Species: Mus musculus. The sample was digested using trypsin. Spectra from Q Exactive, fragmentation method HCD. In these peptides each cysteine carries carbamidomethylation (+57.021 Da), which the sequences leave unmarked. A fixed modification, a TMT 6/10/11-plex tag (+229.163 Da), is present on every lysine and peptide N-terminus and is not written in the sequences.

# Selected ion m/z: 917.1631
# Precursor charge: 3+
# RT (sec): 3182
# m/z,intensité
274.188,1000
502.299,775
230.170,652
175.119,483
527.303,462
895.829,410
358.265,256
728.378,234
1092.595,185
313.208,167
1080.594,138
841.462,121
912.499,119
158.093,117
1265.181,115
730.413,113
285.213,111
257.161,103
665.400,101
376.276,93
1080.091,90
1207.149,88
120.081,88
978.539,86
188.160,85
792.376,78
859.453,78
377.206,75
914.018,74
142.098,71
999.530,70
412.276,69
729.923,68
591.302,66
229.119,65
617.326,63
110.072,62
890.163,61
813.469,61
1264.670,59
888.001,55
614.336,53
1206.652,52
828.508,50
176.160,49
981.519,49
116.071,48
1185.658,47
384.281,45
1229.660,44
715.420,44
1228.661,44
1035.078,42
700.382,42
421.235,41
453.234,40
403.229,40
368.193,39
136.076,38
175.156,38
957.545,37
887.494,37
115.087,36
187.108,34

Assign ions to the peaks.
175.119 is y1; 274.188 is y2; 403.229 is y3; 502.299 is y4; 617.326 is y5; 730.413 is y6; 859.453 is y7; 665.400 is y9++; 729.923 is y10++; 887.494 is y13++; 1080.091 is y17++; 377.206 is b1; 591.302 is b3; 792.376 is b5; 158.093 is y1-NH3; 257.161 is y2-NH3; 412.276 is b2-CH4SO; 527.303 is b3-CH4SO; 614.336 is b4-CH4SO; 728.378 is b5-CH4SO; 841.462 is b6-CH4SO; 912.499 is b7-CH4SO; 999.530 is b8-CH4SO; 895.829 is p-CH4SO+++; 187.108 is internal SV; 229.119 is internal VE; 715.420 is internal KEID; 230.170 is intact tag; 888.001 is y13++ M+1; 1080.594 is y17++ M+1

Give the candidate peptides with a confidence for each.
M(+15.99)VN(+0.98)SNLASVEELKEIDVEVR, highly likely